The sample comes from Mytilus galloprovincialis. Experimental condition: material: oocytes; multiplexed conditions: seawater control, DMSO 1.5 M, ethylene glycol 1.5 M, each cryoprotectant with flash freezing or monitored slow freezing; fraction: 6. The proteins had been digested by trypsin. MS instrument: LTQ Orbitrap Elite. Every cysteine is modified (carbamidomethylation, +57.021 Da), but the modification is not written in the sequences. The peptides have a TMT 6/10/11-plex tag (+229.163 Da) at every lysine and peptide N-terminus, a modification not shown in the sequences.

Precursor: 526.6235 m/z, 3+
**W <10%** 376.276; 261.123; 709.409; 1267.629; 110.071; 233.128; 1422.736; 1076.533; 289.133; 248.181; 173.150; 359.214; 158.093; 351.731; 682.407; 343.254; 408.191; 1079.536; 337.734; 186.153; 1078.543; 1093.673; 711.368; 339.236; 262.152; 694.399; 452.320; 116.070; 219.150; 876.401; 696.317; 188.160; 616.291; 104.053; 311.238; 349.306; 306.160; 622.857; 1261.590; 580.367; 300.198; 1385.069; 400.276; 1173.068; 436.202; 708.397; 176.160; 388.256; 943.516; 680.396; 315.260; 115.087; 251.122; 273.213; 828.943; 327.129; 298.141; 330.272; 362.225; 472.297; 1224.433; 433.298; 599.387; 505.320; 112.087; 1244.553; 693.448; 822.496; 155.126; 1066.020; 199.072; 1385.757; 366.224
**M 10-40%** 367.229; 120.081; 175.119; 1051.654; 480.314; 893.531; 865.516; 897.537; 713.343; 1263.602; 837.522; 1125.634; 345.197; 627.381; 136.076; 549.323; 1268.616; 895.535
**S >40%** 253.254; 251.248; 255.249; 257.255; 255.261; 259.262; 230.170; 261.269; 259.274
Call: DKYPYFMR - 99%
PTMs: only the fixed ones; Formula: C69[13C]8H114N14[15N]2O17S; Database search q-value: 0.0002; Protein match: Receptor ligand binding region domain-containing protein (MGAL_10B090622, A0A8B6HC44); Stretches of unproven order: none
Interpreted peaks:
104.053 → immonium M
112.087 → immonium R-NH3
120.081 → immonium F
136.076 → immonium Y
158.093 → y1-NH3+
175.119 → y1+
230.170 → intact tag
289.133 → y2-NH3+
306.160 → y2+
345.197 → b1+
351.731 → b2++
436.202 → y3-NH3+
616.291 → y4+
696.317 → y5-NH3+
713.343 → y5+
837.522 → a3+
865.516 → b3+
876.401 → y6+
1125.634 → b5+